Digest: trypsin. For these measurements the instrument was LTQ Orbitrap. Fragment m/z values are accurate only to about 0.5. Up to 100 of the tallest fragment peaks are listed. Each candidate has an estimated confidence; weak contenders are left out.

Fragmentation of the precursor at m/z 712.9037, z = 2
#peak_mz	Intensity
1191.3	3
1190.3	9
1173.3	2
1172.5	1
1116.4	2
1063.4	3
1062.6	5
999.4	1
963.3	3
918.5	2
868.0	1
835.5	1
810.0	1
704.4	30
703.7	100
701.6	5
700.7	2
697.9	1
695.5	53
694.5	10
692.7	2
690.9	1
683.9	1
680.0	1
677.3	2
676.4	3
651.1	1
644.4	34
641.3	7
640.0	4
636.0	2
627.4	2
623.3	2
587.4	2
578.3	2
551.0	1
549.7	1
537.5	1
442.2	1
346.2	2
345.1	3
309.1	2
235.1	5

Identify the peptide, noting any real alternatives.
1. HPQVQEAQVVGVK[Label:13C(6)] (very high, 99%)

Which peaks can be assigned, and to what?
m/z 703.7: precursor-H2O 2+
m/z 644.4: y12 2+
m/z 1190.3: y11
m/z 1062.6: y10
m/z 345.1: b3-H2O
m/z 963.3: y9
m/z 1191.3: y11 isotope
m/z 1063.4: y10 isotope
m/z 309.1: y3